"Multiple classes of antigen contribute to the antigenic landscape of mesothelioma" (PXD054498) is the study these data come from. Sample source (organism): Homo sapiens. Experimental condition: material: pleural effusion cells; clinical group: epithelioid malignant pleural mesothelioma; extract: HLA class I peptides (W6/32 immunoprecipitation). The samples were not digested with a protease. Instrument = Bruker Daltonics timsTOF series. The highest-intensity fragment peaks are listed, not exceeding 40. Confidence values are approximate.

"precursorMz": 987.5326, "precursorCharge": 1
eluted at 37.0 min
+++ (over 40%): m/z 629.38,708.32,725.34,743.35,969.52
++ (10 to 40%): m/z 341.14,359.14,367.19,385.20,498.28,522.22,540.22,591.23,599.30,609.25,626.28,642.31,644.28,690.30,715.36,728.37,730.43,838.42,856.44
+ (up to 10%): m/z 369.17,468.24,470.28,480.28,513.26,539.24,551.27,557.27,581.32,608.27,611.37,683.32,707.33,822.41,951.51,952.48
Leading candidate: QETPTSVLL
Assignment confidence: high, 99%
Modified residues: none; Elemental formula: C43H74N10O16; Mass error: -3.1 ppm; Intensity explained: 65%; Protein match: Antiviral innate immune response effector IFIT1 (IFIT1, P09914); Position in protein: 279-287; Protein's organism: Homo sapiens; Neutral mass: 986.525 Da
Peak assignments: b3+ 359.14, internal PTSV 385.20, internal PTSVL 498.28, b5-H2O+ 539.24, b5-NH3+ 540.22, b5+ 557.27, y6-H2O+ 611.37, b6-H2O+ 626.28, y6+ 629.38, b6+ 644.28, a7+ 715.36, b7-H2O+ 725.34, y7+ 730.43, b7+ 743.35, b8-H2O+ 838.42, b8+ 856.44, parent-H2O+ 969.52